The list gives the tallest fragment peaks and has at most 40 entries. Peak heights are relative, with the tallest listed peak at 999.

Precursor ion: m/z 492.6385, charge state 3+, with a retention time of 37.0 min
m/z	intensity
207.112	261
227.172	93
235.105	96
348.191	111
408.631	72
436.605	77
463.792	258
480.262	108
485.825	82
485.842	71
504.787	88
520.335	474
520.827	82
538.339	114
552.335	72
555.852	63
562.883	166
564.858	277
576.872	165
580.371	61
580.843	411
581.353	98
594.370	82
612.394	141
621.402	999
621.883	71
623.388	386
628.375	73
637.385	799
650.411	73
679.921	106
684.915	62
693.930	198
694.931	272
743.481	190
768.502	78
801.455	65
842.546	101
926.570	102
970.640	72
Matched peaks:
  207.112 a2
  235.105 b2
  348.191 b3
  485.825 y9(2+)
  552.335 b10(2+)
  555.852 y11-18(2+)
  564.858 y11(2+)
  580.843 b11(2+)
  612.394 y12-18(2+)
  621.402 y12(2+)
  628.375 b12-18(2+)
  637.385 b12(2+)
  684.915 b13-18(2+)
  693.930 b13(2+)
  694.931 y13(2+)
  743.481 y7
  842.546 y8
  970.640 y9
Shortlist:
1. SFLSAKVTRLGLLA (confidence 99%)
Modified residues: none | Matched intensity: 60% | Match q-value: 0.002 | From protein: Alpha-1-syntrophin (Snta1, Q61234) | Protein positions: 490-503 | Organism: Mus musculus | Measured neutral mass: 1474.894 Da

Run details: Sampled organism(s): Mus musculus. Recorded for this sample: material: cerebellum; extract: endogenous peptide extract. Was there a digestion step? No, the peptides were measured without protease treatment. The peptides were measured on timsTOF HT.